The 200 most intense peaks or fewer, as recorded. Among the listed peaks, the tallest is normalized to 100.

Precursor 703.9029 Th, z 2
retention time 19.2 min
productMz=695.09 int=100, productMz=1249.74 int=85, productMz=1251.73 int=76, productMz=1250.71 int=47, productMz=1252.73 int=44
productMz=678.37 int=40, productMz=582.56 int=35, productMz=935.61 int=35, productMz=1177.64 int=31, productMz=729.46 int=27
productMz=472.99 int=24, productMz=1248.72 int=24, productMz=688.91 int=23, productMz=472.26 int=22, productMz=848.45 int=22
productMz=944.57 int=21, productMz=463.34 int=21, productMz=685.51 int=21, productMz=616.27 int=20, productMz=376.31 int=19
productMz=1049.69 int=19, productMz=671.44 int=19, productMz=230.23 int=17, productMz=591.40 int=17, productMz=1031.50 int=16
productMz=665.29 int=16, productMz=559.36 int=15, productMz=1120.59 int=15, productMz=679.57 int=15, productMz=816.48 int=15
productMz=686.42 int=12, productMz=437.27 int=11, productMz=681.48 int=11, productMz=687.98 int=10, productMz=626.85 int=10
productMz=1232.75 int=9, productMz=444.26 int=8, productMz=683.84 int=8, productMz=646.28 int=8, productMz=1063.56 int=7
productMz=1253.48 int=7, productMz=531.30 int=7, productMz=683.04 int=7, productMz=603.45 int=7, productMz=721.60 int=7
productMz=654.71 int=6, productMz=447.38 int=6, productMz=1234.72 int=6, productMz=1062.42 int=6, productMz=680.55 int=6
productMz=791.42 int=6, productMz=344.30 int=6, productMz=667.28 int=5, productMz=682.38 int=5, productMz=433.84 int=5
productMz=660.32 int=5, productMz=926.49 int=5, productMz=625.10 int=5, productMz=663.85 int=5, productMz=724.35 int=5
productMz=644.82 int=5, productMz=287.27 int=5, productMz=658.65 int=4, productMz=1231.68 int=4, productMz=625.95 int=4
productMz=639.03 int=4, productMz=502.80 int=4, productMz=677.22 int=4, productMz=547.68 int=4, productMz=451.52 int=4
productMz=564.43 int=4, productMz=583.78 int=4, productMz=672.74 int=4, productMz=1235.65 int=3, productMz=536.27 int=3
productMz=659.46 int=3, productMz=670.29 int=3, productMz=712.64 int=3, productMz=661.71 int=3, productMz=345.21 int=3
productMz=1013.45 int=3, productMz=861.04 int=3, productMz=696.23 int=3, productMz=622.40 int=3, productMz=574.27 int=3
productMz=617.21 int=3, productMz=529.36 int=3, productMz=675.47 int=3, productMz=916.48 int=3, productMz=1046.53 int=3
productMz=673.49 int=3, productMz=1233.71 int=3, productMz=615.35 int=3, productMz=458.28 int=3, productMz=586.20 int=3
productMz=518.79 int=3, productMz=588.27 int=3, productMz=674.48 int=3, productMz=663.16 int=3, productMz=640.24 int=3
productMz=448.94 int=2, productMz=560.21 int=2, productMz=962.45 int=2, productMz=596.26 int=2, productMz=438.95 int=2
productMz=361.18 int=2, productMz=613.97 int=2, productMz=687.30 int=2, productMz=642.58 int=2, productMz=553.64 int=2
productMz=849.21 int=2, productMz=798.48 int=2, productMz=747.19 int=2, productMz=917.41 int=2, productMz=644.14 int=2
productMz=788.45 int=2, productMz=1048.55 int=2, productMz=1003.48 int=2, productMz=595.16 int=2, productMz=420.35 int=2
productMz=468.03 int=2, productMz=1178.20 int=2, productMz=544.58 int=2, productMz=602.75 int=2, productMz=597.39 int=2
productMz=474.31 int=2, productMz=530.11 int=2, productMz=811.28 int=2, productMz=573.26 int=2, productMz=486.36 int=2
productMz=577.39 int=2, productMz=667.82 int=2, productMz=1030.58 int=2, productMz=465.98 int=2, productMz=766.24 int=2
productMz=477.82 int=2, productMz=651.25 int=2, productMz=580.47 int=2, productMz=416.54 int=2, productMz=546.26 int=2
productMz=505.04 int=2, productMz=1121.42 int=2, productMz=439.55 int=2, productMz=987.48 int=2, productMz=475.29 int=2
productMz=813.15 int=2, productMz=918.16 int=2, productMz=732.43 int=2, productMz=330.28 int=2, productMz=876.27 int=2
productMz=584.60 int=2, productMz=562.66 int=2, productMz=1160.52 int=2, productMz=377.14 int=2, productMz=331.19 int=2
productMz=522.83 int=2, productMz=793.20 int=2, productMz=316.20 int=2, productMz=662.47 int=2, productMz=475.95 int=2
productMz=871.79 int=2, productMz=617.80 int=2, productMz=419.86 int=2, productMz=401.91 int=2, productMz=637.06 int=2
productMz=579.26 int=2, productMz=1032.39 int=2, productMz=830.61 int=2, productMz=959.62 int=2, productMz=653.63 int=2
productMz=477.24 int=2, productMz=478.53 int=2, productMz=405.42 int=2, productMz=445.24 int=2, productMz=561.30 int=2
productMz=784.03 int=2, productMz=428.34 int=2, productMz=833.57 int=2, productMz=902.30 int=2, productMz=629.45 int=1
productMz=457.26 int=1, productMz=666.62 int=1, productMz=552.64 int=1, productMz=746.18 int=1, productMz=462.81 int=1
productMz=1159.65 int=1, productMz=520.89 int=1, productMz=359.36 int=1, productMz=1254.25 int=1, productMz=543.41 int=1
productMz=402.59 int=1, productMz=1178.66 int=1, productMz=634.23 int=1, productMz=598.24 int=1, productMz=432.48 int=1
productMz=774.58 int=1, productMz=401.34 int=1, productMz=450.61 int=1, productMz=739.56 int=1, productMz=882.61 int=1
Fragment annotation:
287.27 → b1
344.30 → b2
376.31 → y1
377.14 → y1 13C
444.26 → a3
463.34 → y2
472.26 → b3
531.30 → a4
559.36 → b4
560.21 → b4 13C
591.40 → y3
616.27 → b5
617.21 → b5 13C
678.37 → y4
695.09 → p-H2O++
729.46 → b6
791.42 → y5
798.48 → b7-H2O
816.48 → b7
848.45 → y6
926.49 → b8-H2O
935.61 → y7
944.57 → b8
1031.50 → b9
1032.39 → b9 13C
1063.56 → y8
1120.59 → y9
1121.42 → y9 13C
Ranking:
1. (tmt)-GGQSGLSQSK(tmt) (99%)
Modified residues: a TMT 6/10/11-plex tag on the N-terminus and a TMT 6/10/11-plex tag on K10; Monoisotopic mass: 1405.7931 Da; Precursor mass error: -1.3 ppm; Cleavages seen: 9 of 9; Observed mass: 1405.791 Da; Order not shown by the fragments: none

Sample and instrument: The material is from Mus musculus. Recorded for this sample: strain: embryonic stem cells; material: cells; extract: CAPTURE2.0 biotin pull-down (biotinylated dCas9 with MIR-targeting sgRNAs). Digestion was done with trypsin. Spectra were recorded on Orbitrap Eclipse using CID fragmentation. Fragments were measured at unit resolution, so match them within 0.5 m/z.